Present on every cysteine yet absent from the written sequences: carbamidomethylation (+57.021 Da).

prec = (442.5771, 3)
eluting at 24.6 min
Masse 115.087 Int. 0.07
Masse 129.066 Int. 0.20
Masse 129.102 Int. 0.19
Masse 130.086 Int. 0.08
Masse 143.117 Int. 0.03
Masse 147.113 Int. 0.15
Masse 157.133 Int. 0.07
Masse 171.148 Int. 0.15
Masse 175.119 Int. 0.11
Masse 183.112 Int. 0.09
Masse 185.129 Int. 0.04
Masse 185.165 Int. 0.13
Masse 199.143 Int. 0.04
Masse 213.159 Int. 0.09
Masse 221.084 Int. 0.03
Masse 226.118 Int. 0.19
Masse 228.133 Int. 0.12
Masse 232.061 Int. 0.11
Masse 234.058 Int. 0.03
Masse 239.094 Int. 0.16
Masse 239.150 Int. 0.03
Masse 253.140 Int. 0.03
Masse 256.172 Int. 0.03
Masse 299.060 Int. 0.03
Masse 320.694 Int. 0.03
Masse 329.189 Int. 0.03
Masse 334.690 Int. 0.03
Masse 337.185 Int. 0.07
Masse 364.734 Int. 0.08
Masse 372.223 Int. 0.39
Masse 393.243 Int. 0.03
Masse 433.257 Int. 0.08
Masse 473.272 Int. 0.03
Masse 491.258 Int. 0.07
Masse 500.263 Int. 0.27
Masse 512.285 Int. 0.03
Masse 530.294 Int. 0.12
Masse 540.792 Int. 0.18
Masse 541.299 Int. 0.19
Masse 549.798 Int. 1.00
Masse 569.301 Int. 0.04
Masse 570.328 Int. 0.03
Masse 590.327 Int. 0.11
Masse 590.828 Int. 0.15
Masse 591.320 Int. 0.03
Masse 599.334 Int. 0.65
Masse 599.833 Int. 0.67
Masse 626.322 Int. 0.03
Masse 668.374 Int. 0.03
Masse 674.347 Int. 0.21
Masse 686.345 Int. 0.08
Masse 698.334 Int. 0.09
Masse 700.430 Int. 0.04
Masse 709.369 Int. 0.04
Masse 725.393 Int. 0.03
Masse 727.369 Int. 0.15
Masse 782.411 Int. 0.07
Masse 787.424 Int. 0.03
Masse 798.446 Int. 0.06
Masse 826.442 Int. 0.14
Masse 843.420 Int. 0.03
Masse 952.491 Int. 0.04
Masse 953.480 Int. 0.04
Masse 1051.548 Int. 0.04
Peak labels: 549.798 (y10²⁺); 599.833 (y11²⁺ iso1); 599.334 (y11²⁺); 372.223 (y3); 500.263 (y9²⁺); 129.066 (b2); 226.118 (internal-PQ); 541.299 (y10-H2O²⁺ iso1); 129.102 (y1-H2O); 540.792 (y10-H2O²⁺); 590.828 (y11-H2O²⁺ iso1); 171.148 (internal-VV-CO); 147.113 (y1); 228.133 (b3); 530.294 (y5); 590.327 (y11-H2O²⁺); 130.086 (y1-NH3); 491.258 (y9-H2O²⁺); 1051.548 (b11); 199.143 (internal-VV); 512.285 (y5-H2O); 473.272 (y4); 843.420 (y8)
Peptide: GAVVRSPEGTPQK
Confidence: near certain
Modified residues: none
Chemical formula: C56H96N18O19
Mass error: -0.3 ppm
Bond coverage: 9 of 12
Organism: Homo sapiens
Measured neutral mass: 1324.709 Da

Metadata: Taxon: Homo sapiens. The experiment used HCD for fragmentation.